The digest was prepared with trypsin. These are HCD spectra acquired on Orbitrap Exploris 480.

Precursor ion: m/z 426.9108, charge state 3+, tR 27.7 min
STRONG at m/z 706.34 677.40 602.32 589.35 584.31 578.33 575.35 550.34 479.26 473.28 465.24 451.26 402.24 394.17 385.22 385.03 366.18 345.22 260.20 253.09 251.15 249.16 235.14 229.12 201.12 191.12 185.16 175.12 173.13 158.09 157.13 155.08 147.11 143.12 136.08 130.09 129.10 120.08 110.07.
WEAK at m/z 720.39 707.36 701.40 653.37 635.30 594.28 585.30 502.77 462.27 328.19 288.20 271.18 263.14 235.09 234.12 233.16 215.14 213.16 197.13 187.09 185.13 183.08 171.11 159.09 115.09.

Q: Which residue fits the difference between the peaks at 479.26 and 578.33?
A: For a gap of 99.07, the match is valine (V), with residue mass 99.07.

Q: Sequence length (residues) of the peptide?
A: 12 residues long.

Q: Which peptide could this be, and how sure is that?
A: LHDIVVEAGGLR
Confidence: 99%
Not ruled out: -

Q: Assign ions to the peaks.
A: 175.12 is y(1); 288.20 is y(2); 345.22 is y(3); 402.24 is y(4); 473.28 is y(5); 602.32 is y(6); 701.40 is y(7); 251.15 is b(2); 366.18 is b(3); 479.26 is b(4); 578.33 is b(5); 677.40 is b(6); 158.09 is y(1)-NH3; 271.18 is y(2)-NH3; 385.22 is y(4)-NH3; 584.31 is y(6)-H2O; 585.30 is y(6)-NH3; 451.26 is a(4); 550.34 is a(5); 143.12 is internal GL-CO; 171.11 is internal GL; 185.16 is internal IV-CO; 201.12 is internal DI-CO; 213.16 is internal IV; 229.12 is internal DI; 253.09 is internal HD; 465.24 is internal HDIV; 110.07 is immonium H

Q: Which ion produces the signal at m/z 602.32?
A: Peak m/z 602.32 -> y(6): the last 6 residues (EAGGLR), charge 1+.

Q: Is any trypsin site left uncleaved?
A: It has none.

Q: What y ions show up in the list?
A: y1, y2, y3, y4, y5, y6 and y7.

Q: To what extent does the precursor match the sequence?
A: The error is +1.1 ppm, given a calculated m/z of 426.9103.